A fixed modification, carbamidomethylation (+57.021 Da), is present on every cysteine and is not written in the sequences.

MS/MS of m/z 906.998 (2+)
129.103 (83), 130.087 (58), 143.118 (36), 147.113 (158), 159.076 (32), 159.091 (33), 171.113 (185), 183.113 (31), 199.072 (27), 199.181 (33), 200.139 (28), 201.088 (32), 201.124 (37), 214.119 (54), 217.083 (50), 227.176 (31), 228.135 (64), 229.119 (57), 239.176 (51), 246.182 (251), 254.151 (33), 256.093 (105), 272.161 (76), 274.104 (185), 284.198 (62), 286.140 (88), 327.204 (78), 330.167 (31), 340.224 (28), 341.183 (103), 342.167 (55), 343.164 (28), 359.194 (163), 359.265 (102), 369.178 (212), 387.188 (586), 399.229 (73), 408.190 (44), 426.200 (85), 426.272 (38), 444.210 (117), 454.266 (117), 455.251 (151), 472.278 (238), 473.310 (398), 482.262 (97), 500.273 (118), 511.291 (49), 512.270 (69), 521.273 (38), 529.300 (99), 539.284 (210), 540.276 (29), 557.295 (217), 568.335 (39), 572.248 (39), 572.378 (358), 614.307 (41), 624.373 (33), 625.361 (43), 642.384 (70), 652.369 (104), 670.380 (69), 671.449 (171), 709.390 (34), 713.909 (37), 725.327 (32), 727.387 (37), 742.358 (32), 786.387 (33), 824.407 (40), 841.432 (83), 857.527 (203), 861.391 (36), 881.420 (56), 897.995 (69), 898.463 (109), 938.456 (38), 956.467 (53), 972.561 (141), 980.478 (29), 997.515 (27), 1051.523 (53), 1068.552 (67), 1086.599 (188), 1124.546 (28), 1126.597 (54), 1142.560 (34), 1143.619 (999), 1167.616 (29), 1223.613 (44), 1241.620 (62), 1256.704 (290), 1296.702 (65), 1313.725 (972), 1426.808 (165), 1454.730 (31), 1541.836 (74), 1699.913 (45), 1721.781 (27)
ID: IGTDLGLGNDWVVNIVK (near certain)
Calculated mass: 1811.9781 Da; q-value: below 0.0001; Measured neutral mass: 1811.981 Da; Order not shown by the fragments: none
Matched peaks: 129.10 is y1-18, 130.09 is y1-17, 143.12 is a2, 147.11 is y1, 159.08 is internal-GT, 159.09 is W immonium, 171.11 is b2, 199.07 is internal-TD-18, 200.14 is internal-NI-28, 201.12 is internal-DL-28, 214.12 is internal-VN, 217.08 is internal-TD, 228.14 is internal-NI, 229.12 is internal-DL, 246.18 is y2, 254.15 is b3-18, 256.09 is internal-GTD-18, 272.16 is b3, 274.10 is internal-GTD, 284.20 is internal-LGL, 286.14 is internal-DLG, 327.20 is internal-VNI, 330.17 is internal-TDL, 359.19 is a4, 359.27 is y3, 369.18 is b4-18, 387.19 is b4, 426.27 is internal-VVNI, 472.28 is a5, 473.31 is y4, 482.26 is b5-18, 500.27 is b5, 529.30 is a6, 539.28 is b6-18, 557.30 is b6, 572.38 is y5, 642.38 is a7, 652.37 is b7-18, 670.38 is b7, 671.45 is y6, 709.39 is b8-18, 713.91 is y13^2, 857.53 is y7, 898.00 is p-18^2, 938.46 is b10-18, 956.47 is b10, 972.56 is y8, 1086.60 is y9, 1124.55 is b11-18, 1126.60 is y10-17, 1142.56 is b11, 1143.62 is y10, 1223.61 is b12-18, 1241.62 is b12, 1256.70 is y11, 1296.70 is y12-17, 1313.73 is y12, 1426.81 is y13, 1454.73 is b14, 1541.84 is y14, 1699.91 is y16

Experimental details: Proteins were cut into peptides with trypsin. MS instrument: Q Exactive.